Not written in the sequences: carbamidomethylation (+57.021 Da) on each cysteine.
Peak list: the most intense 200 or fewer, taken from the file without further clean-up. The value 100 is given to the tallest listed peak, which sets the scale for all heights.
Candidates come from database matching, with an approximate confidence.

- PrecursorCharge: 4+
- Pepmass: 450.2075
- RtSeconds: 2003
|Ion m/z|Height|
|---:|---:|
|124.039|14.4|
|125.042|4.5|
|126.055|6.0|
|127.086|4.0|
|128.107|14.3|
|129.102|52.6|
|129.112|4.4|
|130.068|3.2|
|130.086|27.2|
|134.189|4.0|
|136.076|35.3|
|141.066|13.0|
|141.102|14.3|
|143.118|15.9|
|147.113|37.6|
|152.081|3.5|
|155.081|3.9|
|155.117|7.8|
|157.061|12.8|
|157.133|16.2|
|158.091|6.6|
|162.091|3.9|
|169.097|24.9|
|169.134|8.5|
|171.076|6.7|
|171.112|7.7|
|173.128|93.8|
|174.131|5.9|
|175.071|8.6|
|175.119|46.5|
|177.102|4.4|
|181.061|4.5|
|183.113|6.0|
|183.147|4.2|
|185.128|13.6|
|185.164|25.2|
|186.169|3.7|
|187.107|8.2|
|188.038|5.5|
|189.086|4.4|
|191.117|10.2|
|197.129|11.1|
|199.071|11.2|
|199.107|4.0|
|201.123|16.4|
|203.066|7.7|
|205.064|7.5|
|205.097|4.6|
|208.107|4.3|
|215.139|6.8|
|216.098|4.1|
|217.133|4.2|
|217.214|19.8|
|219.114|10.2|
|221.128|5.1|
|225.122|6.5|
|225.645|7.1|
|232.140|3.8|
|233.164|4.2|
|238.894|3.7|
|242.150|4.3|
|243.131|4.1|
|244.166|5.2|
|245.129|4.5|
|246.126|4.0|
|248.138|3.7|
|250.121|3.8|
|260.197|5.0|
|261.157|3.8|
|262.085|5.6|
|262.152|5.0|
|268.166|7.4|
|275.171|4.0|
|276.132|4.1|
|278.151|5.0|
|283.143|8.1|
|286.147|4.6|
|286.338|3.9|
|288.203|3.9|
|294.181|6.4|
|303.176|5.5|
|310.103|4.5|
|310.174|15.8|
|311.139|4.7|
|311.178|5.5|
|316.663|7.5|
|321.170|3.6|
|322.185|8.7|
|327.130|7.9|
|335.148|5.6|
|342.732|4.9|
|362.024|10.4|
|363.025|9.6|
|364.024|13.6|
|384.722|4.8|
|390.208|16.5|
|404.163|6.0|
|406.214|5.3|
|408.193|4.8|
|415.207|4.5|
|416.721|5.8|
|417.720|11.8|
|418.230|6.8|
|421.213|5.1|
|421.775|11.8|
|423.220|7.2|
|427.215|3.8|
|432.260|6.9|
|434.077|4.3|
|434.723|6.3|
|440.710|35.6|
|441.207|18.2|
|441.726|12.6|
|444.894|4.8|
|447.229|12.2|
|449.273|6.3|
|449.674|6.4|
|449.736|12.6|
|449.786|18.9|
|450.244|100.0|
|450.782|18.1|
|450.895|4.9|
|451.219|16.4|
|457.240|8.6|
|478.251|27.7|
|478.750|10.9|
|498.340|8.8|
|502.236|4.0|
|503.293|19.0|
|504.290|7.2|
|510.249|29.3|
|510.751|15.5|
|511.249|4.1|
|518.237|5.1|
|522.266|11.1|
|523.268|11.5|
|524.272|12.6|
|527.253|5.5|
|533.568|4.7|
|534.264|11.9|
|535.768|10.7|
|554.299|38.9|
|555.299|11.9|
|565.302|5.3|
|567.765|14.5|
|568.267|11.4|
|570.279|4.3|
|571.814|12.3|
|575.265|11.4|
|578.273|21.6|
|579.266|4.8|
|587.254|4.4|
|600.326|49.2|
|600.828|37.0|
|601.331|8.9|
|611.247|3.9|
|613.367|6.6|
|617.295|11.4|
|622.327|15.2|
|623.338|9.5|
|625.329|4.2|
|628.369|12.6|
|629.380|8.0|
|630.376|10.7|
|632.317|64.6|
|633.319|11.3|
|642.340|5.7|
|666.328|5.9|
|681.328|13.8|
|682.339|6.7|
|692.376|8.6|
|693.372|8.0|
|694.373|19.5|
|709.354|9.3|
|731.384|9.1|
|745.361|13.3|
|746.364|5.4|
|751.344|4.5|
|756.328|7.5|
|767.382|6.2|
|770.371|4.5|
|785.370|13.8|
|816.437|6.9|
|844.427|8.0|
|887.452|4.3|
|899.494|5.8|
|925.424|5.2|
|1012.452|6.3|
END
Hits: {"SLSDM(+15.99)VHSDTSGDFRK": "90%"}
Mods: oxidation on M5; Elemental formula: C73H116N22O29S; Precursor error: +0.5 ppm; Explained intensity: 15%; Bond coverage: 9 of 15; Taxon: Mus musculus; Neutral mass: 1796.801 Da; Stretches of unproven order: S1-L2, S3-V6, D9-T10, F14-R15
Assigned peaks: y1-H2O+ at 129.102; R immonium at 129.112; y1-NH3+ at 130.086; y1+ at 147.113; a2+ at 173.128; a2+ 13C at 174.131; b2-H2O+ at 183.113; b2+ at 201.123; y3-NH3++ at 217.133; y3++ at 225.645; y4+ at 565.302; y10++ at 575.265; y5+ at 622.327; y6+ at 709.354; y8+ at 925.424; y9+ at 1012.452

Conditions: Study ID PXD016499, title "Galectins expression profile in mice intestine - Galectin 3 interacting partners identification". The sample is from Mus musculus. Protease: trypsin. Fragmented using HCD.